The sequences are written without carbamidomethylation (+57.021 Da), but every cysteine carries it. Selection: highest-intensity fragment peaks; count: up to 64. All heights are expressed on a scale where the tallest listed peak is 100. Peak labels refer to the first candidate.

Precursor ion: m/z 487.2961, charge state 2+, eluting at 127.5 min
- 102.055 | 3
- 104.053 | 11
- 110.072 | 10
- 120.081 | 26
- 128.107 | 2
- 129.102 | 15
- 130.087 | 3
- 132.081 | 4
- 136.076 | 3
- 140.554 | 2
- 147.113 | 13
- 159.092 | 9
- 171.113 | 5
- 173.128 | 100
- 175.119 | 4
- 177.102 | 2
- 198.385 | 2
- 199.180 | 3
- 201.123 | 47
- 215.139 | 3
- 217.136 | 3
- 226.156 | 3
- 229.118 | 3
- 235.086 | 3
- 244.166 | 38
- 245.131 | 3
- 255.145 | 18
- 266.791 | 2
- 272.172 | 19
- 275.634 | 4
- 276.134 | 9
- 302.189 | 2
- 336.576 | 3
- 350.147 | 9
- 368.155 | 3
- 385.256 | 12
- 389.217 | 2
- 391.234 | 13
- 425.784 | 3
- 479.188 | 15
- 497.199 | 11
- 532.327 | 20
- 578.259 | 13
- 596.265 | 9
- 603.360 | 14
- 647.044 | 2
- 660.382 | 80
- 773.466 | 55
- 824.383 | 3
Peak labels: 175.119 [y1] | 272.172 [y2] | 385.256 [y3] | 532.327 [y4] | 603.360 [y5] | 660.382 [y6] | 773.466 [y7] | 201.123 [b2] | 255.145 [y2-NH3] | 173.128 [a2] | 171.113 [LG internal] | 276.134 [GAF internal] | 389.217 [LGAF internal] | 120.081 [immonium F]
Interpretation: SLLGAFIPR
P(correct): 99%
Formula: C46H76N12O11
Monoisotopic mass: 972.5757 Da
Matched intensity: 64%
Backbone bonds with an ion: 7 of 8
Protein's organism: Homo sapiens
Observed mass: 972.578 Da
Order not shown by the fragments: S1-L2

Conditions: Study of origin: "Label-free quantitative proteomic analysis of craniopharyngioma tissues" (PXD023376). Material from Homo sapiens was analysed. Recorded for this sample: material: tumor tissue; clinical group: adamantinomatous craniopharyngioma. The digest was prepared with trypsin. Mass spectrometer: Q Exactive Plus. Fragmentation method: HCD.